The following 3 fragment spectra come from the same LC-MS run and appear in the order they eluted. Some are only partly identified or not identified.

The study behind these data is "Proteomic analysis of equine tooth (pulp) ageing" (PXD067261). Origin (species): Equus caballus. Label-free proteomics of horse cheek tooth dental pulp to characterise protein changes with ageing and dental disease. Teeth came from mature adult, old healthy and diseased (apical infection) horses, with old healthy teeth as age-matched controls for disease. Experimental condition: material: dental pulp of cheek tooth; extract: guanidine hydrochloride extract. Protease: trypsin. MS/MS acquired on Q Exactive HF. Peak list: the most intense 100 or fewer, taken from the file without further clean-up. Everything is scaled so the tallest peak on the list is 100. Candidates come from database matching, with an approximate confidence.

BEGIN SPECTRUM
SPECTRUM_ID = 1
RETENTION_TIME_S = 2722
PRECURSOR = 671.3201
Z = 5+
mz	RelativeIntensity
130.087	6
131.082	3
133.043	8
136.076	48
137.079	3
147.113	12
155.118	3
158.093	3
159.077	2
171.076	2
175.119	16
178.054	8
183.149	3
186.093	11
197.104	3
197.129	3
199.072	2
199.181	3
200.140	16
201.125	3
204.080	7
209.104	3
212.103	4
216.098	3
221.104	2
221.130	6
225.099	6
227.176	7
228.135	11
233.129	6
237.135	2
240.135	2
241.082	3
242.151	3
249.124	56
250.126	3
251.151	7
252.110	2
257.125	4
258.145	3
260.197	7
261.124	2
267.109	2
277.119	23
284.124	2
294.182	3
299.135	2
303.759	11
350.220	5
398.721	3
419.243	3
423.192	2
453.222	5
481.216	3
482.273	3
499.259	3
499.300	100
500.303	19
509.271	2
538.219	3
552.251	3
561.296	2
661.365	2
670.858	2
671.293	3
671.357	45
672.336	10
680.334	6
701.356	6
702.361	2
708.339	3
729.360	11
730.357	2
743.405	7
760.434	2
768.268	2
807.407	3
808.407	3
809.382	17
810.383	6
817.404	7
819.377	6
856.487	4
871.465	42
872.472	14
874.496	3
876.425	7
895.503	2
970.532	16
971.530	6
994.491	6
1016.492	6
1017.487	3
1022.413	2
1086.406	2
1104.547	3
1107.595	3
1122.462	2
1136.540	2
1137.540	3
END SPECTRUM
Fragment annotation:
175.119,y(1) +R
499.300,y(4) +PNI
701.356,y(6) +SD
871.465,y(8) +GL
970.532,y(9) +V
1107.595,y(10) +H
277.119,b(2) +FE
158.093,y(1)-NH3
482.273,y(4)-NH3
398.721,y(7)-H2O^2
249.124,a(2)
197.104,int. SH-CO
200.140,int. VQ-CO
201.125,int. LS
209.104,int. HA
212.103,int. PN
216.098,int. QS
225.099,int. SH
228.135,int. VQ
237.135,int. HV
240.135,int. GLS-H2O
252.110,int. HN
257.125,int. AGQ
258.145,int. GLS
267.109,int. EH
136.076,immonium Y
137.079,immonium Y M+1
250.126,a(2) M+1
500.303,y(4) M+1
702.361,y(6) M+1
872.472,y(8) M+1
971.530,y(9) M+1
Peptide matches:
1) FEAGQSHAGVVQYSHNQM(+15.99)QEHVGLSDPNIR picked at isotope +1	toss-up
Neutral mass: 3351.564 Da (M+1 peak)

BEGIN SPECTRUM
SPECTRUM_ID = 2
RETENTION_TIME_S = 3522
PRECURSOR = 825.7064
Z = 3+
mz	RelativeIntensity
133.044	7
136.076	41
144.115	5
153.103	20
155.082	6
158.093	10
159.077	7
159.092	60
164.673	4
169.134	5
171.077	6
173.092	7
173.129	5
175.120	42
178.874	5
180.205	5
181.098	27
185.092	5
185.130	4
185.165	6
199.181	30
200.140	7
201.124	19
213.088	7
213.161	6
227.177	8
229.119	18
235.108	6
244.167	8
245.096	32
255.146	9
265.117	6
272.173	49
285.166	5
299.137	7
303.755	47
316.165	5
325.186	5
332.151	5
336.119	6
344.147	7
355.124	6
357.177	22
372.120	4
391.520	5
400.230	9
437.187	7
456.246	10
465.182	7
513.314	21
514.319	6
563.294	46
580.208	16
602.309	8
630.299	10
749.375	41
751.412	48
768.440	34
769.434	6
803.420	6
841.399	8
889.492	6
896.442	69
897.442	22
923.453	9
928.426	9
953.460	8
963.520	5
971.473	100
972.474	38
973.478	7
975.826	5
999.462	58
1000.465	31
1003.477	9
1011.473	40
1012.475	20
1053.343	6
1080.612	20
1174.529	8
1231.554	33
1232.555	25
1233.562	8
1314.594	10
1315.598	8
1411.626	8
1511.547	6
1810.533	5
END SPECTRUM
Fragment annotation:
175.120,y(1) +R
272.173,y(2) +P
400.230,y(3) +Q
563.294,y(4) +Y
749.375,y(5) +W
896.442,y(6) +F
1011.473,y(7) +D
1174.529,y(8) +Y
1231.554,y(9) +G
159.077,b(2) +GT
630.299,b(5) +WER
841.399,b(8) +PGG
928.426,b(9) +S
999.462,b(10) +A
158.093,y(1)-NH3
255.146,y(2)-NH3
1314.594,y(10)-CH4SO
602.309,a(5)
971.473,a(10)
155.082,int. PG
245.096,int. PM(+15.99)
299.137,int. PGGS
336.119,int. GYD
465.182,int. PM(+15.99)GY
580.208,int. PM(+15.99)GYD
136.076,immonium Y
159.092,immonium W
897.442,y(6) M+1
972.474,a(10) M+1
973.478,a(10) M+2
1000.465,b(10) M+1
1012.475,y(7) M+1
1232.555,y(9) M+1
1233.562,y(9) M+2
1315.598,y(10)-CH4SO M+1
Peptide matches:
1) GTWERPGGSAPM(+15.99)GYDFWYQPR picked at isotope +1	likely
2) GTWERPGGSAP(+15.99)MGYDFWYQPR picked at isotope +1	long shot
Neutral mass: 2474.097 Da (M+1 peak)

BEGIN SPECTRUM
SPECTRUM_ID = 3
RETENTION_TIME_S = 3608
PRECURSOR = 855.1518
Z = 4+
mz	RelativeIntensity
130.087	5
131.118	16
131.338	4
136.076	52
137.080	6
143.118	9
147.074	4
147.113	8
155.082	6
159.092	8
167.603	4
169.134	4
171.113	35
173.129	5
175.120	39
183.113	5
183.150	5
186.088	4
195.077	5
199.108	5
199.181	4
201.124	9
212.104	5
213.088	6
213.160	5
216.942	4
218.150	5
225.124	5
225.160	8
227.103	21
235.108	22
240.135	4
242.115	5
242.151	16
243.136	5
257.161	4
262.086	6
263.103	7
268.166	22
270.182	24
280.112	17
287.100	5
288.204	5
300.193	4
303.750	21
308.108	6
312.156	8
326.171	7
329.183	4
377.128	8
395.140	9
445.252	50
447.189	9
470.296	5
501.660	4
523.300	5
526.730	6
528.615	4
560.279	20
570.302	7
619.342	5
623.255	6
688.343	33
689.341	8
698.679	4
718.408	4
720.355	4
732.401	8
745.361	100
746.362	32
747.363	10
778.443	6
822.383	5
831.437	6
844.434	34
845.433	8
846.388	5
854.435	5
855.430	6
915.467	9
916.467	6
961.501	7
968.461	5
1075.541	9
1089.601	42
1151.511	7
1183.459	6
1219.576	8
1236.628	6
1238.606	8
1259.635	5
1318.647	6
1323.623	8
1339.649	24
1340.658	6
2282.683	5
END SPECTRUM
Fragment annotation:
175.120,y(1) +R
445.252,y(4) +GNV
560.279,y(5) +D
688.343,y(7) +GA
745.361,y(8) +G
844.434,y(9) +V
915.467,y(10) +A
308.108,b(2) +C(+57.02)F
395.140,b(3) +S
623.255,b(5) +ID
257.161,y(2)-NH3
377.128,b(3)-H2O
280.112,a(2)
186.088,int. GGA
242.115,int. PSG
270.182,int. VVA
287.100,int. DGN
326.171,int. PEV
447.189,int. PGYE
136.076,immonium Y
137.080,immonium Y M+1
689.341,y(7) M+1
746.362,y(8) M+1
747.363,y(8) M+2
845.433,y(9) M+1
916.467,y(10) M+1
Peptide matches:
1) C(+57.02)FSIDNPGYEPEVVAVHPSGDMVAVGGADGNVR picked at isotope +2	very likely
Modifications: carbamidomethylation on C1
Chemical formula: C146H223N41O50S2
Bond coverage: 10 of 32
Neutral mass: 3416.578 Da (M+2 peak)